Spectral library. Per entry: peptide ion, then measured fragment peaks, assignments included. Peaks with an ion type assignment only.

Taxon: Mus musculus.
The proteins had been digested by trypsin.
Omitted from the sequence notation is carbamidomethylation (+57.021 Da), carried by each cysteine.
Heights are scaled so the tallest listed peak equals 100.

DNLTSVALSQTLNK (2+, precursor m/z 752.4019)
690.375 (100) <y6>
874.494 (97) <y8>
803.462 (90) <y7>
1060.593 (86) <y10>
973.566 (47) <y9>
475.283 (36) <y4>
603.337 (33) <y5>
343.156 (32) <b3>
701.337 (22) <b7>
1161.647 (22) <y11>
513.226 (18) <b5-H2O>
612.295 (17) <b6-H2O>
416.212 (14) <int(NLTS)>
315.160 (12) <a3>
374.235 (12) <y3>
478.279 (12) <y9-H2O++>
672.359 (10) <y6-H2O>
683.338 (10) <b7-H2O>
427.181 (9) <b4-NH3>
796.414 (9) <b8-H2O>
Confidence: firm